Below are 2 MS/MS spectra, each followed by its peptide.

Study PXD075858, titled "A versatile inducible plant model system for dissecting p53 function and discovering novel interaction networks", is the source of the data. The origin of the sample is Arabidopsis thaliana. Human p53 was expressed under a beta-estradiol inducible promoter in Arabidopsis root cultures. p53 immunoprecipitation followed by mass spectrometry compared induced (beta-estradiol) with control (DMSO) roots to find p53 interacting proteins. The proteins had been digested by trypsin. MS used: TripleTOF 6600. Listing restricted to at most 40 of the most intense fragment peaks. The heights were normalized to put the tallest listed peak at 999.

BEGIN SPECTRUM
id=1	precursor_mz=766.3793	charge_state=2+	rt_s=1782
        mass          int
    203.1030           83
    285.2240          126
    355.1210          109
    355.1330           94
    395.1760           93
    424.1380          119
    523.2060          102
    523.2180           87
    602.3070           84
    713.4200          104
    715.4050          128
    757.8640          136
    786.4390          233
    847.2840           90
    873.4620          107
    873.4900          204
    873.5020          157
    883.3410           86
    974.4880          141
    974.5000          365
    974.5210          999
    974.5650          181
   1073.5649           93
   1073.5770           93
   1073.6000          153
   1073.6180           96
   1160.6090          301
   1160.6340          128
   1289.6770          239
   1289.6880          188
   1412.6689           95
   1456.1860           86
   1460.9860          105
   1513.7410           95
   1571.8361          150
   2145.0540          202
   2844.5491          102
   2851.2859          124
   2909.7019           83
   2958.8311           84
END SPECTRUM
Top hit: QNESVTSALNELAR
Assignment confidence: 99%
Next best: -
Mass error: -12.9 ppm | Precursor neutral mass: 1530.744 Da | Residues whose order the peaks leave open: Q1-N2, L9-R14
Annotated peaks: y9 at 974.52 | y12 at 1289.68 | y7 at 786.44 | y8 at 873.49 | y10 at 1073.60 | p-17^2 at 757.86 | y6 at 715.41 | y11 at 1160.63 | b3-17 at 355.12

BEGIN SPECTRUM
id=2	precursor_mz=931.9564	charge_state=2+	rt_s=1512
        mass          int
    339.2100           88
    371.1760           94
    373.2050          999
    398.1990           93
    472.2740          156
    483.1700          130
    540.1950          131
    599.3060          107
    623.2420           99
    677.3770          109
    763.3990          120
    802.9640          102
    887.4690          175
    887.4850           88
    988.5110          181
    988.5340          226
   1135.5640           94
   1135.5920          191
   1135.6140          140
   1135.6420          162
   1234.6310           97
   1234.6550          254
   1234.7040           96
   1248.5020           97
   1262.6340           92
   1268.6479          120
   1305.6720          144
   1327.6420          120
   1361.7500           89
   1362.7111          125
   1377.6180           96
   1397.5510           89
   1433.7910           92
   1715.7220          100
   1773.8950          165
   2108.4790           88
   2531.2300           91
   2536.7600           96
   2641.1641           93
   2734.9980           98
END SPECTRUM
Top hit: EEAGNGAVFTSVTQVPEK
Assignment confidence: 90%
Next best: -
Mass error: -4.0 ppm | Precursor neutral mass: 1861.898 Da | Residues whose order the peaks leave open: E1-N5, S11-Q14, P16-K18
Annotated peaks: y3 at 373.21 | y11 at 1234.66 | y9 at 988.53 | y10 at 1135.59 | y4 at 472.27 | y12 at 1305.67 | b6-18 at 540.20 | y13 at 1362.71 | y8 at 887.49